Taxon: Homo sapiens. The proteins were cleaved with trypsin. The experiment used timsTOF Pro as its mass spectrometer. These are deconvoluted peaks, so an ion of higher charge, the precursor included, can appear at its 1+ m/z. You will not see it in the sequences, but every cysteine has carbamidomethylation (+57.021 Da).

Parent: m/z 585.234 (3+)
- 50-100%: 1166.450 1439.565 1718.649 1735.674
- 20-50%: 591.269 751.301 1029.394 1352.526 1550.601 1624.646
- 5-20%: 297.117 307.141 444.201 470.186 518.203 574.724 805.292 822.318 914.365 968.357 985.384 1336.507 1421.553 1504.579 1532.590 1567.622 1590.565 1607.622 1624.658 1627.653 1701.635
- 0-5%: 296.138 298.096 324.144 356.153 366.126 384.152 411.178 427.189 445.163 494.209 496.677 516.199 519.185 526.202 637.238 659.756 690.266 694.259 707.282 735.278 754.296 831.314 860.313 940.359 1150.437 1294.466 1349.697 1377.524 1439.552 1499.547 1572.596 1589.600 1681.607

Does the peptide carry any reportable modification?
None.

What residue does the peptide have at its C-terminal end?
K, that is, lysine.

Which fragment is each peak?
* 307.141 = y2 +CK
* 444.201 = y3 +H
* 591.269 = y4 +F
* 296.138 = y4++
* 751.301 = y5 +C
* 914.365 = y6 +Y
* 1029.394 = y7 +D
* 1166.450 = y8 +H
* 1352.526 = y9 +W
* 1439.565 = y10 +S
* 1567.622 = y11 +Q
* 1624.646 = y12 +G
* 574.724 = y8-H2O++
* 1421.553 = y10-H2O
* 1550.601 = y11-NH3
* 1607.622 = y12-NH3
* 297.117 = b3-H2O
* 384.152 = b4-H2O
* 707.282 = b6-H2O
* 822.318 = b7-H2O
* 985.384 = b8-H2O
* 1590.565 = b12-NH3
* 298.096 = int(HC)
* 324.144 = int(WH)
* 411.178 = int(SWH)
* 445.163 = int(CFH)
* 526.202 = int(SWHD)

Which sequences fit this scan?
- EGQSWHDYCFHCK (confident)

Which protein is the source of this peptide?
Isoform 1 of Four and a half LIM domains protein 1 (FHL1, Q13642-1), residues 241 to 253; number of other genes with the same peptide: 2.